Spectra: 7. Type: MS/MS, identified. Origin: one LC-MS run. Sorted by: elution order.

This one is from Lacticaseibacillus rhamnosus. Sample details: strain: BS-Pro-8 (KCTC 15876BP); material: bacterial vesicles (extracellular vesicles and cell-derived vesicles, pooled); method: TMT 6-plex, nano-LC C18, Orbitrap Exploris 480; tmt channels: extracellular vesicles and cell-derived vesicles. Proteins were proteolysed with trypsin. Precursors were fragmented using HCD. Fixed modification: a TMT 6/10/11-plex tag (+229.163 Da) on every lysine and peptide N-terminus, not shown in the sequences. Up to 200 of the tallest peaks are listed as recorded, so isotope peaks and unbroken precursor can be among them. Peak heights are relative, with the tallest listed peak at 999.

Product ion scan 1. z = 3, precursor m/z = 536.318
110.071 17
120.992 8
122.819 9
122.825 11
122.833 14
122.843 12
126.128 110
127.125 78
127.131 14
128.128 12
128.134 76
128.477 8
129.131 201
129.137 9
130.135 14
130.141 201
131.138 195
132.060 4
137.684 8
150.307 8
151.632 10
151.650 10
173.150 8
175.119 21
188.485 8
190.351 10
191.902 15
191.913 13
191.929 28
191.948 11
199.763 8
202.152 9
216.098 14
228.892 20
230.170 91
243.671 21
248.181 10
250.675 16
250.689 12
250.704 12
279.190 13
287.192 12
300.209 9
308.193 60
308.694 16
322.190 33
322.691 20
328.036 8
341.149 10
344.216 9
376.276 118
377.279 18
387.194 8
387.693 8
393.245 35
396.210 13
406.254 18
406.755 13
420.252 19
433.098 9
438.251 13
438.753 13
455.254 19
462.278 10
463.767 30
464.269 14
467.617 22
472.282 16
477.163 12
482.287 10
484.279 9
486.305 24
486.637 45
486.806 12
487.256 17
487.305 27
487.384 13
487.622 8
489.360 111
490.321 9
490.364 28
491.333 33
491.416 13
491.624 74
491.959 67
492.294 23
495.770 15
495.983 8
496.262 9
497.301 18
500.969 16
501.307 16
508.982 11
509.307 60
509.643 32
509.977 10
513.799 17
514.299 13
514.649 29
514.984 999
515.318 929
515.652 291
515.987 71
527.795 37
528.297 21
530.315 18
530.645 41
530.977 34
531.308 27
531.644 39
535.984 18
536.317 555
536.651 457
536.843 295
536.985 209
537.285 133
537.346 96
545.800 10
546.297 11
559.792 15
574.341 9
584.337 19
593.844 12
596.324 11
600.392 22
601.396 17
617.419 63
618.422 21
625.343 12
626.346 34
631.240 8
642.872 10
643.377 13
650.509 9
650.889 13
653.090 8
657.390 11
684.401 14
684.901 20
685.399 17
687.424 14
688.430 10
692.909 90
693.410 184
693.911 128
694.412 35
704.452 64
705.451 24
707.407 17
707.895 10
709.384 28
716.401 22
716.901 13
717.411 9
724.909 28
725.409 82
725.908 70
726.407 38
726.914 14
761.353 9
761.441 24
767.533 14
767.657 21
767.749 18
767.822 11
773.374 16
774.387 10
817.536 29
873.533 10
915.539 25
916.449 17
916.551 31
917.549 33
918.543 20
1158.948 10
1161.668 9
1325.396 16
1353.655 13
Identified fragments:
126.13	tag reporter
127.13	tag reporter
127.13	tag reporter
128.13	tag reporter
128.13	tag reporter
129.13	tag reporter
129.14	tag reporter
130.14	tag reporter
130.14	tag reporter
131.14	tag reporter
230.17	intact tag
322.19	b(3)(2+)
322.69	b(3)(2+) iso1
344.22	y(4)-NH3(2+)
376.28	y(1)
377.28	y(1) iso1
387.19	b(4)-NH3(2+)
387.69	b(4)-NH3(2+) iso1
487.26	b(6)-NH3(2+)
489.36	y(2)
490.36	y(2) iso1
495.77	b(6)(2+)
497.30	b(2)-NH3
514.98	p-CH4SO(3+)
515.32	p-CH4SO(3+) iso1
515.65	p-CH4SO(3+) iso2
515.99	p-CH4SO(3+) iso3
530.32	p-H2O(3+)
530.65	p-NH3(3+)
530.98	p-NH3(3+) iso1
531.31	p-NH3(3+) iso2
531.64	p-NH3(3+) iso3
536.32	p(3+)
536.65	p(3+) iso1
536.99	p(3+) iso2
559.79	b(7)(2+)
600.39	y(3)-NH3
601.40	y(3)-NH3 iso1
617.42	y(3)
618.42	y(3) iso1
626.35	b(3)-NH3
643.38	b(3)
687.42	y(4)-NH3
688.43	y(4)-NH3 iso1
704.45	y(4)
705.45	y(4) iso1
726.41	b(4)-CH4SO
817.54	y(5)
ID: RQEM[Oxidation]LSQLK
Conf.: 99%
Chemical formula: C63[13C]8H125N17[15N]2O20S
Share of listed intensity explained: 63%
Order taken from the database: R1-E3

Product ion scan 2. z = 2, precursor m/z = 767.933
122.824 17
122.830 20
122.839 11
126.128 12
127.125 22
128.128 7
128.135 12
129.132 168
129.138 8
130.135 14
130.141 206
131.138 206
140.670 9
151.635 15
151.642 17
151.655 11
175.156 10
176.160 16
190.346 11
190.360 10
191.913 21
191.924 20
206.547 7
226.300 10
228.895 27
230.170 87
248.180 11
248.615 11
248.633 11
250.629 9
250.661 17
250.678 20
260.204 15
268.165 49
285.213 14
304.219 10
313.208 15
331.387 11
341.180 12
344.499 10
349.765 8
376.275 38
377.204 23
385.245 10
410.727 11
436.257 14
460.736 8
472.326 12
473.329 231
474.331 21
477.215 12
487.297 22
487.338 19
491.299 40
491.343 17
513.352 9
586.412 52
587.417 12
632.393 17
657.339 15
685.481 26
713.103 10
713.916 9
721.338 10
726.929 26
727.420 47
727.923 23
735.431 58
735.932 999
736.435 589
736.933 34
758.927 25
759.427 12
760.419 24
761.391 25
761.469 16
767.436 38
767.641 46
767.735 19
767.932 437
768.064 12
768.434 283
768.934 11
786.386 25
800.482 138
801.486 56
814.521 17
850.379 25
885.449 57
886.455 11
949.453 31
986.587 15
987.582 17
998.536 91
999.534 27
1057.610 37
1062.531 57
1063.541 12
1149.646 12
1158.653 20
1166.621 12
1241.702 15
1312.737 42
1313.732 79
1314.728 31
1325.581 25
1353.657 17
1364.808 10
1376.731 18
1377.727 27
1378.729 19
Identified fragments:
126.13	tag reporter
127.13	tag reporter
128.13	tag reporter
128.14	tag reporter
129.13	tag reporter
129.14	tag reporter
130.14	tag reporter
130.14	tag reporter
131.14	tag reporter
230.17	intact tag
376.28	y(1)
377.20	b(1)
473.33	y(2)
474.33	y(2) iso1
586.41	y(3)
587.42	y(3) iso1
657.34	b(4)-CH4SO
685.48	y(4)
721.34	b(4)
735.93	p-CH4SO(2+)
736.44	p-CH4SO(2+) iso1
736.93	p-CH4SO(2+) iso2
758.93	p-H2O(2+)
759.43	p-H2O(2+) iso1
767.93	p(2+)
768.43	p(2+) iso1
768.93	p(2+) iso2
786.39	b(5)-CH4SO
814.52	y(5)
850.38	b(5)
885.45	b(6)-CH4SO
886.46	b(6)-CH4SO iso1
949.45	b(6)
998.54	b(7)-CH4SO
999.53	b(7)-CH4SO iso1
1057.61	y(7)
1062.53	b(7)
1063.54	b(7) iso1
1158.65	y(8)
ID: M[Oxidation]TNEEVLPK
Conf.: 99%
Chemical formula: C61[13C]8H117N13[15N]2O21S
Share of listed intensity explained: 72%
Order taken from the database: N3-E4

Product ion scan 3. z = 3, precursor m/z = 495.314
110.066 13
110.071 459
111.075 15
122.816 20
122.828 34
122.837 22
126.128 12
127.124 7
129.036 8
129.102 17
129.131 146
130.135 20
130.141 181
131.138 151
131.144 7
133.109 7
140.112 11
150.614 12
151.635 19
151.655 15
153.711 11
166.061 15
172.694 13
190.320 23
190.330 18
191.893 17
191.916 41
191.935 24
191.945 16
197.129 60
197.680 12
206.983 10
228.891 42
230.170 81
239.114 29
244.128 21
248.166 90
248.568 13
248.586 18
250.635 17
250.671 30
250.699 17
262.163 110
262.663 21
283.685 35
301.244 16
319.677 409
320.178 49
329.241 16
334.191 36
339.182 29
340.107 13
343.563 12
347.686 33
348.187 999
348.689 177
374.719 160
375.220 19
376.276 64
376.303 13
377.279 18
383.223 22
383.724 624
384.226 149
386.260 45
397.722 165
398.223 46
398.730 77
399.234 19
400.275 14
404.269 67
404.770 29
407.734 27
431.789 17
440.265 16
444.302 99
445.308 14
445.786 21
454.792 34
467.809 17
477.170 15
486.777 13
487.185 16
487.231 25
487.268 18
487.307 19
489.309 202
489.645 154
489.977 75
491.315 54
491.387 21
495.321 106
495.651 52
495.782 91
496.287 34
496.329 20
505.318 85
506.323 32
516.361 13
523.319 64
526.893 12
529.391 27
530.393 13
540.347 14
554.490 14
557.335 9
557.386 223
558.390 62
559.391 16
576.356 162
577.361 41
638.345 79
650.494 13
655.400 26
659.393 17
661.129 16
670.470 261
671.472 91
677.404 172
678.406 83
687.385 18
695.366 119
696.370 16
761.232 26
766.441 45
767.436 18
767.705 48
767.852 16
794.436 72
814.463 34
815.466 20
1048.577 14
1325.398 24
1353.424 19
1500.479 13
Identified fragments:
110.07	immonium H
111.08	immonium H iso1
126.13	tag reporter
127.12	tag reporter
129.13	tag reporter
130.14	tag reporter
130.14	tag reporter
131.14	tag reporter
131.14	tag reporter
230.17	intact tag
376.28	y(1)
377.28	y(1) iso1
398.73	y(5)-H2O(2+)
399.23	y(5)-H2O(2+) iso1
404.27	b(5)(2+)
404.77	b(5)(2+) iso1
407.73	y(5)(2+)
444.30	b(2)
445.31	b(2) iso1
445.79	b(6)-H2O(2+)
454.79	b(6)(2+)
487.31	y(2)-H2O
489.31	p-H2O(3+)
489.65	p-H2O(3+) iso1
489.98	p-H2O(3+) iso2
505.32	y(2)
506.32	y(2) iso1
529.39	a(3)
530.39	a(3) iso1
557.39	b(3)
558.39	b(3) iso1
559.39	b(3) iso2
576.36	y(3)
577.36	y(3) iso1
659.39	y(4)-H2O
670.47	b(4)
671.47	b(4) iso1
677.40	y(4)
678.41	y(4) iso1
814.46	y(5)
815.47	y(5) iso1
ID: LTIIHTAEK
Conf.: 99%
Chemical formula: C62[13C]8H120N14[15N]2O18
Share of listed intensity explained: 39%
Order taken from the database: L1-T2

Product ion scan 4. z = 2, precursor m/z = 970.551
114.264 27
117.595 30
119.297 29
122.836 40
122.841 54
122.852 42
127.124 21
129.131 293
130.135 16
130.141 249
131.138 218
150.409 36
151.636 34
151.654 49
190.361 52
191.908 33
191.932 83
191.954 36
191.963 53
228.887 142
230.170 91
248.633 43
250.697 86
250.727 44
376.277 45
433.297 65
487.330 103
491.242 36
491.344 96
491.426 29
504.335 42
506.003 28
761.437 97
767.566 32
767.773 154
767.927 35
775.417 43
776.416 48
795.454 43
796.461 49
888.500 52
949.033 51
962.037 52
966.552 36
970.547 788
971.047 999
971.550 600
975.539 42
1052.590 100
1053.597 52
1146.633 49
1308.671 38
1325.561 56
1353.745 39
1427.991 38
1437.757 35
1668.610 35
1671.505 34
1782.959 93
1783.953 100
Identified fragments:
127.12	tag reporter
129.13	tag reporter
130.14	tag reporter
130.14	tag reporter
131.14	tag reporter
230.17	intact tag
376.28	y(1)
433.30	y(2)
504.34	y(3)
767.93	y(14)-H2O(2+)
775.42	b(7)
795.45	y(5)
888.50	b(8)
962.04	p-NH3(2+)
970.55	p(2+)
971.05	p(2+) iso1
971.55	p(2+) iso2
975.54	b(9)
1052.59	y(8)
1053.60	y(8) iso1
ID: GTGTSAAISGLYQAGK
Conf.: 90%
Chemical formula: C79[13C]8H144N20[15N]2O27
Share of listed intensity explained: 64%
Order taken from the database: G1-A7, G10-L11, Y12-Q13

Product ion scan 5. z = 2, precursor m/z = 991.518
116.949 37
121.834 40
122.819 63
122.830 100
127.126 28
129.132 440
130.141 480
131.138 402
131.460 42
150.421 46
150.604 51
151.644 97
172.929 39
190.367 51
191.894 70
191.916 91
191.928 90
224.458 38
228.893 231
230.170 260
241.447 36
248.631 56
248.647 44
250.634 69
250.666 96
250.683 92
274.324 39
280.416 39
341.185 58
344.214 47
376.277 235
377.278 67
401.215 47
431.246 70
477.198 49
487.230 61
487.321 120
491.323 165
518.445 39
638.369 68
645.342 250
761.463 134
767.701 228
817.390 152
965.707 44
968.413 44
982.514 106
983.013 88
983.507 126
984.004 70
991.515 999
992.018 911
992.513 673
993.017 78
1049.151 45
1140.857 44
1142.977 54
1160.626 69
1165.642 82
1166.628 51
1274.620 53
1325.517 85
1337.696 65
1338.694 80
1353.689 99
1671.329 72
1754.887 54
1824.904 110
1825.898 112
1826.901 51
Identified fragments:
127.13	tag reporter
129.13	tag reporter
130.14	tag reporter
131.14	tag reporter
230.17	intact tag
344.21	b(1)
376.28	y(1)
377.28	y(1) iso1
431.25	b(2)
638.37	y(3)
645.34	b(4)
817.39	b(6)
982.51	p-H2O(2+)
983.01	p-H2O(2+) iso1
983.51	b(8)-H2O
991.52	p(2+)
992.02	p(2+) iso1
992.51	p(2+) iso2
993.02	p(2+) iso3
1165.64	y(9)
1337.70	y(11)
1338.69	y(11) iso1
ID: NSVDGDALSNAAFDK
Conf.: 90%
Chemical formula: C79[13C]8H138N20[15N]2O30
Share of listed intensity explained: 62%
Order taken from the database: V3-D4, G5-D6, A7-A12, F13-D14

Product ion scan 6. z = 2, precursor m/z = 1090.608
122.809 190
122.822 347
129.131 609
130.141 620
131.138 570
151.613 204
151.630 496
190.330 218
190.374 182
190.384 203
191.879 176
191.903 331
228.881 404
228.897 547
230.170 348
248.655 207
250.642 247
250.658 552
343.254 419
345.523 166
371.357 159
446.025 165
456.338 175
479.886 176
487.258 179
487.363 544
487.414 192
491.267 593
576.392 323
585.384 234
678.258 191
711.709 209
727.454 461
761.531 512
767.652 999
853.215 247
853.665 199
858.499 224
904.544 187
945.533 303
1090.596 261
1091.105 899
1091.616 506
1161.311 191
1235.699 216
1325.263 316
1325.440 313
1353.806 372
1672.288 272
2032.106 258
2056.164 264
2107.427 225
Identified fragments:
129.13	tag reporter
130.14	tag reporter
131.14	tag reporter
230.17	intact tag
343.25	b(1)
456.34	b(2)
576.39	y(3)
585.38	b(3)
727.45	b(5)
858.50	b(6)
904.54	y(6)
945.53	b(7)
1235.70	y(9)
ID: IIEAAMSPYANVDSIK
Conf.: 99%
Chemical formula: C92[13C]8H164N20[15N]2O29S
Share of listed intensity explained: 27%
Order taken from the database: P8-A10, N11-D13, S14-K16

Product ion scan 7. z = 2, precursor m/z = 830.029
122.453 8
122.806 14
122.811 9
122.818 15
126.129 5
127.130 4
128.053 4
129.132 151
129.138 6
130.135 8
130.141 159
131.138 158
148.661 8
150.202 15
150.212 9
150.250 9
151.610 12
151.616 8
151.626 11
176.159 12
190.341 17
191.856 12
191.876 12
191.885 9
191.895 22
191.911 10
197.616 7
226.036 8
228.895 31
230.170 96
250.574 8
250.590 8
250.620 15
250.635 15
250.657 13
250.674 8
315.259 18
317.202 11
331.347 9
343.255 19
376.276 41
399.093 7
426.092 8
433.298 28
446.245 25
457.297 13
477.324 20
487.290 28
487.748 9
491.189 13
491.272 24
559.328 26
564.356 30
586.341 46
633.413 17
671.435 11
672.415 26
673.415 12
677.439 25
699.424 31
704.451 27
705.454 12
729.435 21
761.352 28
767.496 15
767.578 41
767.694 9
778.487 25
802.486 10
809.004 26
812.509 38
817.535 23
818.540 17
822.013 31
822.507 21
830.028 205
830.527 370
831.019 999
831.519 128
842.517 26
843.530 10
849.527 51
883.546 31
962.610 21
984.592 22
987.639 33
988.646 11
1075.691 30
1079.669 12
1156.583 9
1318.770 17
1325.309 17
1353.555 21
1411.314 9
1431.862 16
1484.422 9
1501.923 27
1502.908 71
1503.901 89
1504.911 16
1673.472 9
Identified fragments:
126.13	tag reporter
127.13	tag reporter
129.13	tag reporter
129.14	tag reporter
130.14	tag reporter
130.14	tag reporter
131.14	tag reporter
230.17	intact tag
317.20	b(1)
376.28	y(1)
433.30	y(2)
446.25	b(2)
457.30	y(7)-NH3(2+)
559.33	b(3)
633.41	y(4)
672.42	b(4)
673.42	b(4) iso1
704.45	y(5)
705.45	y(5) iso1
729.44	b(5)
817.54	y(6)
818.54	y(6) iso1
830.03	p(2+)
830.53	p(2+) iso1
842.52	b(6)
987.64	y(8)
988.65	y(8) iso1
ID: SEILGIIATVGK
Conf.: 99%
Chemical formula: C70[13C]8H137N15[15N]2O21
Share of listed intensity explained: 38%
Order taken from the database: T9-V10